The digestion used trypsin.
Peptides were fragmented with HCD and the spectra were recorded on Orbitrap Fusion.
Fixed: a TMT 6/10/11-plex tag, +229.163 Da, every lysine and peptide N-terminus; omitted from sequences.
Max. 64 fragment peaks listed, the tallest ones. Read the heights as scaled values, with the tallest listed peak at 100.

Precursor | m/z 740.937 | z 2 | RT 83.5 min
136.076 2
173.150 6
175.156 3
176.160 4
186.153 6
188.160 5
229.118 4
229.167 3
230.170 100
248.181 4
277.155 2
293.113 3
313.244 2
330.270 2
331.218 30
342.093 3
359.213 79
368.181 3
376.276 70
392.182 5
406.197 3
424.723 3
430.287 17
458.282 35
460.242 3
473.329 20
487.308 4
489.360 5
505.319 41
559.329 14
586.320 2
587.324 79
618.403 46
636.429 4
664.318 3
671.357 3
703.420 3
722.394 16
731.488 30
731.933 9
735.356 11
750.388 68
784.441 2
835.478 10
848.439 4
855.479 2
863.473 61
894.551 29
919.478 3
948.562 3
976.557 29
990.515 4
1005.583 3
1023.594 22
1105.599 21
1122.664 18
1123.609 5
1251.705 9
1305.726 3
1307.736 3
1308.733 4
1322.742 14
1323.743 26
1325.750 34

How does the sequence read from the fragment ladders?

Precursor neutral mass is 1479.859 Da (m/z 740.937, charge state 2+).

y series from the C-terminal end, starting value H2O + H+ (19.018):
y1 376.276: +357.258 = K(+229.16)
y2 505.319: +129.043 = E
y3 618.403: +113.084 = L/I
y4 731.488: +113.085 = L/I
y5 894.551: +163.063 = Y
y6 1023.594: +129.043 = E
y7 1122.664: +99.070 = V
Difference between MH+ and the last y ion: 358.20 = E with the terminal +229.16

The b series goes from the N-terminus, and its starting value is a proton (1.007):
b1 359.213: +358.206 = E with the terminal +229.16
b2 458.282: +99.069 = V
b3 587.324: +129.042 = E
b4 750.388: +163.064 = Y
b5 863.473: +113.085 = L/I
b6 976.557: +113.084 = L/I
b7 1105.599: +129.042 = E
Interval from the last b ion to the full peptide (MH+ less H2O): 357.26 = K(+229.16)

The matched sequence, EVEYLLEK, has a theoretical mass of 1479.859 Da. The steps do not tell L from I, so the letters chosen there are not shown by the ladders.

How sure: secure, 99%
Assigned peaks: immonium Y 136.076, VE internal 229.118, tag ion 230.170, YL internal 277.155, EY internal 293.113, a1 331.218, b1 359.213, y1 376.276, VEY internal 392.182, EYL internal 406.197, a2 430.287, b2 458.282, y2-H2O 487.308, y2 505.319, a3 559.329, b3 587.324, y3 618.403, a4 722.394, y4 731.488, p-H2O^2 731.933, b4 750.388, a5 835.478, b5 863.473, y5 894.551, a6 948.562, b6 976.557, y6-H2O 1005.583, y6 1023.594, b7 1105.599, y7 1122.664